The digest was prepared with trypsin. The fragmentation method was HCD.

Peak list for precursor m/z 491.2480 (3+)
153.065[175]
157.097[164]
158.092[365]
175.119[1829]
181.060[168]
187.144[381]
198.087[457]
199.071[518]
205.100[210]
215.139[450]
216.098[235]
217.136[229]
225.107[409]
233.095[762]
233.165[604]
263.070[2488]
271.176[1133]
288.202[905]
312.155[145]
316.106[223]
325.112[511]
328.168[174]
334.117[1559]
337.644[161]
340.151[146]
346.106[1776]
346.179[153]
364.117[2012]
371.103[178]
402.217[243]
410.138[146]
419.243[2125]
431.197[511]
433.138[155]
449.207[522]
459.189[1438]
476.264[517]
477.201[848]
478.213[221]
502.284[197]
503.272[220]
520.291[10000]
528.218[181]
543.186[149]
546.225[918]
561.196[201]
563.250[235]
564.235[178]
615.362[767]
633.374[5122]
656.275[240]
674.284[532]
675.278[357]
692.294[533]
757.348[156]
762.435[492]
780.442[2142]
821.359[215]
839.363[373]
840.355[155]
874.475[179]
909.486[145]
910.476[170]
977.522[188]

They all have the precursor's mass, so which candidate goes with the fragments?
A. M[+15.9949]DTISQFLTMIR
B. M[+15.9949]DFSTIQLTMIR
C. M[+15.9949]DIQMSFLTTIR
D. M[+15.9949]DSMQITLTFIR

M[+15.9949]DTISQFLTMIR, candidate A. Matched b and y ions per candidate: 12 for A, 8 for B, 4 for C and 3 for D.

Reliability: near certain
Ions assigned: y1 (175.119), y2 (288.202), y3 (419.243), y4 (520.291), y5 (633.374), y6 (780.442), b2 (263.070), b3 (364.117), b4 (477.201), b5 (564.235), b6 (692.294), b7 (839.363), y1-17 (158.092), y2-17 (271.176), y3-17 (402.217), y4-18 (502.284), y5-18 (615.362), y6-18 (762.435), y8-18 (977.522), b2-64 (199.071), b3-18 (346.106), b4-18 (459.189), b5-18 (546.225), b6-18 (674.284), a4 (449.207), internal TI-28 (187.144), internal SQ-18 (198.087), internal TM-28 (205.100), internal TI (215.139), internal SQ (216.098), internal TM (233.095), internal LTM-18 (328.168), internal LTM (346.179)